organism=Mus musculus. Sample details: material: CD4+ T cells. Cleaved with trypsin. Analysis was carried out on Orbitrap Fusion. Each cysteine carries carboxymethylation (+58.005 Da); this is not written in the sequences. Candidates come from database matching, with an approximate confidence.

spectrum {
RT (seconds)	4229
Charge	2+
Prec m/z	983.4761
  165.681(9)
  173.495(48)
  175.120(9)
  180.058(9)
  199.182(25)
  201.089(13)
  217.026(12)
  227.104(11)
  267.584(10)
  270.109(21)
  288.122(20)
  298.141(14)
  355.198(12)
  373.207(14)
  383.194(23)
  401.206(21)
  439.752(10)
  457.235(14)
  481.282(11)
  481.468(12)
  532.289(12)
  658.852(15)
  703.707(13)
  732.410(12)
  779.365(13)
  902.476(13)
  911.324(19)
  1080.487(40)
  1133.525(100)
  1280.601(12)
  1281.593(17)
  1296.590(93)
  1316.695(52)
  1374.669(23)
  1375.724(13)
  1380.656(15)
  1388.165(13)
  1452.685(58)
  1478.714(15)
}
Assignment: AESLIGVYPEQGDCVISK (very likely)
Modified residues: only the fixed ones; Formula: C85H136N20O31S; Monoisotopic mass: 1964.9401 Da; Matched intensity: 43%; Source protein: Structural maintenance of chromosomes protein 1A (Smc1a, Q9CU62); Residues: 1197-1214; Neutral mass: 1964.938 Da; Order taken from the database: A1-E2, G6-V7, P9-Q11, G12-K18
What each peak is:
* 201.089 = b2
* 227.104 = int(PE)
* 270.109 = b3-H2O
* 288.122 = b3
* 383.194 = b4-H2O
* 401.206 = b4
* 779.365 = y7
* 1133.525 = y10
* 1296.590 = y11
* 1452.685 = y13